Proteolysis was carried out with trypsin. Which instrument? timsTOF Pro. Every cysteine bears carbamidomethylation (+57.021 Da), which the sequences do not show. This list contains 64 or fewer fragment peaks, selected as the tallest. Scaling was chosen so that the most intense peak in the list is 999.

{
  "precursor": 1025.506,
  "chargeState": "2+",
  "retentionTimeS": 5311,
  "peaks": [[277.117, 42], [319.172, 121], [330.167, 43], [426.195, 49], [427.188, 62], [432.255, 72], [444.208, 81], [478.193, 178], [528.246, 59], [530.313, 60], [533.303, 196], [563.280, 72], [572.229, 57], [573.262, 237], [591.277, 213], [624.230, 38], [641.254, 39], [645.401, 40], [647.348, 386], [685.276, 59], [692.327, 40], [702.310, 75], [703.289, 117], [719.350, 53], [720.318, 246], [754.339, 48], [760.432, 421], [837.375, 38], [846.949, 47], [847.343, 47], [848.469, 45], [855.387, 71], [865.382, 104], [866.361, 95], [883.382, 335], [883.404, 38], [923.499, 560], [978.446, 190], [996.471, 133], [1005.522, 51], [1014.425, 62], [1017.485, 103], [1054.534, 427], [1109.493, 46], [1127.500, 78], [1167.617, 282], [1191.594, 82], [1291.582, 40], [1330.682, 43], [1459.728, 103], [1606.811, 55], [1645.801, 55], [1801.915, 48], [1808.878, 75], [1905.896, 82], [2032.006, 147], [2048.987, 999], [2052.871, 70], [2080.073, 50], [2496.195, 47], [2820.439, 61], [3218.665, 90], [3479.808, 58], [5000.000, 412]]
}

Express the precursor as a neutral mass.
From (m/z − 1.00728) × 2 we get 2048.997 Da.

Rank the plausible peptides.
EISNFEYLMYLNTISGR
ID confidence: firm, 99%

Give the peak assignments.
319.172 y3, 432.255 y4, 533.303 y5, 647.348 y6, 760.432 y7, 923.499 y8, 1054.534 y9, 1167.617 y10, 1330.682 y11, 1459.728 y12, 330.167 b3, 444.208 b4, 591.277 b5, 720.318 b6, 883.382 b7, 996.471 b8, 1127.500 b9, 426.195 b4-H2O, 573.262 b5-H2O, 702.310 b6-H2O, 703.289 b6-NH3, 865.382 b7-H2O, 866.361 b7-NH3, 978.446 b8-H2O, 1109.493 b9-H2O, 563.280 a5, 692.327 a6, 855.387 a7, 277.117 int. FE, 478.193 int. SNFE

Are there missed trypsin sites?
Missed cleavages: none.